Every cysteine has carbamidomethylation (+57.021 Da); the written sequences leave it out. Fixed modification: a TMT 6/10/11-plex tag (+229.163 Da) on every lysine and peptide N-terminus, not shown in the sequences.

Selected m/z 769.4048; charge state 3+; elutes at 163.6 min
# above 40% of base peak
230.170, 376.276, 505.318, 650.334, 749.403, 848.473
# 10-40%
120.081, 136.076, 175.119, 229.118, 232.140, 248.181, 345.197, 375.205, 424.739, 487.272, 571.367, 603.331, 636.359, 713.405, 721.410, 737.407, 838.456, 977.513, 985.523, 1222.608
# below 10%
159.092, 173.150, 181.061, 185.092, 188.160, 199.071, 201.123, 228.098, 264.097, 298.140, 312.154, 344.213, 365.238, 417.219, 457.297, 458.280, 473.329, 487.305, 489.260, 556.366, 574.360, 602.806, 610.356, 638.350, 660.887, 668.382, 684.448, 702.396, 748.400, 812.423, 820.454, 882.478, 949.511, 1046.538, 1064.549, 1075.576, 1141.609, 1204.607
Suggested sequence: GAEYVVESTGVFTTMEK
Probability: 99%
Modifications: only the fixed ones | Molecular formula: C97[13C]8H166N20[15N]2O33S | Theoretical neutral mass: 2305.1917 Da | Precursor error: +0.4 ppm | Intensity explained: 66% | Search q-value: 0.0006 | From protein: Glyceraldehyde-3-phosphate dehydrogenase (GAPDH, P04406) | Residues: 91-107 | Neutral mass: 2305.193 Da | Peptide ends: one end was not made by the enzyme | Residues the ladder does not order: G1-E3
Fragment ions: 120.081 imm. F, 136.076 imm. Y, 201.123 VE-CO internal, 229.118 VE internal, 230.170 tag ion, 376.276 y1, 487.272 b3, 487.305 y2-H2O, 505.318 y2, 636.359 y3, 650.334 b4, 721.410 a5, 737.407 y4, 749.403 b5, 838.456 y5, 848.473 b6, 977.513 b7, 985.523 y6, 1046.538 b8-H2O, 1064.549 b8, 1141.609 y8, 1204.607 b10-H2O, 1222.608 b10

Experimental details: Species: Homo sapiens. Sample conditions: material: lung tissue; clinical group: never-smoker lung adenocarcinoma without EGFR or ALK alteration; extract: tryptic peptides, high-pH reversed-phase fraction, global proteome; fraction: 15. Cleavage enzyme: trypsin. MS2 spectra: HCD, acquired on Q Exactive.